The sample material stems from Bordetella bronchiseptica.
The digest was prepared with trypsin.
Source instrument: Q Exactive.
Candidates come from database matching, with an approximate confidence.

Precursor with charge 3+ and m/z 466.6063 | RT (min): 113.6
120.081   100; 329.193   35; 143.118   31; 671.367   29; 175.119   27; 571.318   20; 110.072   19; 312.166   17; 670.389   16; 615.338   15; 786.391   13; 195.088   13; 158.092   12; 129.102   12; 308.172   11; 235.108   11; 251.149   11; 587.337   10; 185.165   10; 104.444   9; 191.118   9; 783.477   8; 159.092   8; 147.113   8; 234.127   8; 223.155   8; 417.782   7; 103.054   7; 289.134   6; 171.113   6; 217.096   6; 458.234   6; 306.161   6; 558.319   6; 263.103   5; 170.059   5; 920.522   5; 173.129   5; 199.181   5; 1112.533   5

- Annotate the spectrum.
  y1 +R 175.119
y3 +PG 329.193
y4 +E 458.234
y5 +L 571.318
y6 +V 670.389
y7 +I 783.477
y8 +H 920.522
b2 +GL 171.113
b6 615.338
b6++ 308.172
y1-NH3 158.092
y3-NH3 312.166
a2 143.118
a6 587.337
internal GH 195.088
internal HL-CO 223.155
internal HL 251.149
Imm-H 110.072

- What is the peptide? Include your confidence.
  GLGHLHIVLEPGR - high, 99%

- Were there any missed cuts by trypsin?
  None present.

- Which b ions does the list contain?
  b2 and b6.

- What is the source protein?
  Diaminopimelate decarboxylase (lysA, A0ABR4RG61), residues 279 to 291.